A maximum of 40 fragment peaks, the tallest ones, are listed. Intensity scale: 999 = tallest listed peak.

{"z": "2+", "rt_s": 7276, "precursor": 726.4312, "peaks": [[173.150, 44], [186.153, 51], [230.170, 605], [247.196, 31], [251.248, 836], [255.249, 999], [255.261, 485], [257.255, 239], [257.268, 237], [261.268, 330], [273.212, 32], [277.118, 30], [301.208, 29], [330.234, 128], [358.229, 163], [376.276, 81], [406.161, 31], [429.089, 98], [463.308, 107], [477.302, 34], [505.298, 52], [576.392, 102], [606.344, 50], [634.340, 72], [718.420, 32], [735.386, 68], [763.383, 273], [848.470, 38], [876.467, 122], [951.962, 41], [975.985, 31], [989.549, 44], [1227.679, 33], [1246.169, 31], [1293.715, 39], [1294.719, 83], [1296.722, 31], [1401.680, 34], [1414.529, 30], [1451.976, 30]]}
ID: [+229.1629]-QFEEILSK[+229.1629]
Estimated confidence: 0.99
Chemical formula: C61[13C]8H112N12[15N]2O19 | Error: +2.8 ppm | Bond coverage: 7 of 7 | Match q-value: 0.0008 | From protein: Glutaredoxin 3 (A0A3Q2DER2) | Taxon: Cyprinodon variegatus | Observed mass: 1450.848 Da | Residues the ladder does not order: none
Explained peaks:
230.170: whole tag
330.234: a1
358.229: b1
376.276: y1
406.161: internal FEE
463.308: y2
477.302: a2
505.298: b2
576.392: y3
606.344: a3
634.340: b3
735.386: a4
763.383: b4
848.470: a5
876.467: b5
989.549: b6

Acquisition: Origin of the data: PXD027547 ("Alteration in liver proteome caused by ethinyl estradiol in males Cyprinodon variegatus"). Biological source: Cyprinodon variegatus. Sample conditions: run type: fraction series; material: liver; sex: male; TMT mix: 5 ethinyl estradiol 100 ng/L pools and 5 solvent control (DMSO) pools; time: 7 days exposure. The peptides come from proteins digested with trypsin. Acquired on LTQ Orbitrap Elite.